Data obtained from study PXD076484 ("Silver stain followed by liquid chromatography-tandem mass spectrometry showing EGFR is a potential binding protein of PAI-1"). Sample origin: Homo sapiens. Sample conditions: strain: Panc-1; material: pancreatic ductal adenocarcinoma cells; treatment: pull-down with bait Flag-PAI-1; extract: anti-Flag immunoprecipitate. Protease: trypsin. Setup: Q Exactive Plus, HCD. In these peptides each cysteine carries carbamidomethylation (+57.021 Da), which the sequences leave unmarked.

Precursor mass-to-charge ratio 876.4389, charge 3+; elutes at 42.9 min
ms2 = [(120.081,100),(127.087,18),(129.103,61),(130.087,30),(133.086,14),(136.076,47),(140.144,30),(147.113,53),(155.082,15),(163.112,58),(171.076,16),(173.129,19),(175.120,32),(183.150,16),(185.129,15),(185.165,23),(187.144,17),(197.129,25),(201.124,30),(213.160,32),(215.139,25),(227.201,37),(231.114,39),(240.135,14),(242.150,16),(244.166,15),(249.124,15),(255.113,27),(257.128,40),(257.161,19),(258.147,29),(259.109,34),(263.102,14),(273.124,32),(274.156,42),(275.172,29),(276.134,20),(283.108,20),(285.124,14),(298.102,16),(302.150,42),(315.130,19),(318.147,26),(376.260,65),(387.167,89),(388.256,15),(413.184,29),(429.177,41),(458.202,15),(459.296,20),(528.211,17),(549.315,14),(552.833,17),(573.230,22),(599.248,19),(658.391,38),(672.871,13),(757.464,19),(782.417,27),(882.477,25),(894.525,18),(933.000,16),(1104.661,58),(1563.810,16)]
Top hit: [Delta:H(2)C(2)]-QFQADFTSLSDQEPLHVAQALQK
How sure: likely
Neutral mass: 2626.295 Da
Peak labels: 120.081 imm(F); 127.087 a1; 129.103 y1-H2O; 130.087 y1-NH3; 147.113 y1; 155.082 b1; 257.161 y2-H2O; 258.147 y2-NH3; 274.156 a2; 275.172 y2; 285.124 b2-NH3; 302.150 b2; 315.130 int. QAD; 388.256 y3; 413.184 b3-NH3; 459.296 y4; 552.833 y10^2+; 599.248 b5-NH3; 658.391 y6; 672.871 y12-NH3^2+; 757.464 y7; 782.417 y14^2+; 882.477 y16^2+; 894.525 y8; 933.000 y17^2+; 1104.661 y10; 1563.810 y14